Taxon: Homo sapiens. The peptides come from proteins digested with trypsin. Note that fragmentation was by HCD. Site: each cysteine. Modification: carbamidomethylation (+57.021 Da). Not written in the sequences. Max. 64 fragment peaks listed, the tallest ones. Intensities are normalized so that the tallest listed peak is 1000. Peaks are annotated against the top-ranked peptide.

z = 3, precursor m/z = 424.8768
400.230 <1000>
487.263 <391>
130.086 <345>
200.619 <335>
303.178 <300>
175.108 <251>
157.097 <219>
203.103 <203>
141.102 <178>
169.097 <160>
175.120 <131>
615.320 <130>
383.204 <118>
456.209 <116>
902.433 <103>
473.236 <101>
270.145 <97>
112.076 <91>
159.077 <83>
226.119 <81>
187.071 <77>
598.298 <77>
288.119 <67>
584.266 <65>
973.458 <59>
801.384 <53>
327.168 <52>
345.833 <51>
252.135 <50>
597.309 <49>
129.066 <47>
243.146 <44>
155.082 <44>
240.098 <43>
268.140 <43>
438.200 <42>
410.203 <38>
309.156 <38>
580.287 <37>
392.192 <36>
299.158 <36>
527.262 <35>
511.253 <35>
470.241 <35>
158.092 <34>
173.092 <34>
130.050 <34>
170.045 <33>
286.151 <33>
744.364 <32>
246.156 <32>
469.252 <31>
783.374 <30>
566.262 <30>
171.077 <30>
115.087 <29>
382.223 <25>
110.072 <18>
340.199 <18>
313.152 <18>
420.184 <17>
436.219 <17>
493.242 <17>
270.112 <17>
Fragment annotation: 175.120 (y1 +R), 246.156 (y2 +A), 303.178 (y3 +G), 400.230 (y4 +P), 200.619 (y4++), 487.263 (y5 +S), 615.320 (y6 +Q), 744.364 (y7 +E), 801.384 (y8 +G), 902.433 (y9 +T), 203.103 (b2 +TT), 158.092 (y1-NH3), 286.151 (y3-NH3), 383.204 (y4-NH3), 469.252 (y5-H2O), 470.241 (y5-NH3), 597.309 (y6-H2O), 598.298 (y6-NH3), 299.158 (y6-H2O++), 783.374 (y8-H2O), 392.192 (y8-H2O++), 511.253 (b6-H2O), 175.108 (a2), 129.066 (internal-GA), 141.102 (internal-PA-CO), 155.082 (internal-PG), 159.077 (internal-TG), 169.097 (internal-PA), 173.092 (internal-AT), 187.071 (internal-GE), 226.119 (internal-PGA), 252.135 (internal-TPA-H2O), 270.145 (internal-TPA), 288.119 (internal-TGE), 313.152 (internal-QSP), 327.168 (internal-PATG), 456.209 (internal-PATGE), 584.266 (internal-PATGEQ)
ID: TTPATGEQSPGAR
Confidence: 99%
Molecular formula: C51H85N17O21
Matched intensity: 76%
Source protein: NEDD4-like E3 ubiquitin-protein ligase WWP2 (WWP2, O00308)
Position in protein: 203-215
Organism: Homo sapiens
Neutral mass: 1271.609 Da
Order not shown by the fragments: P3-A4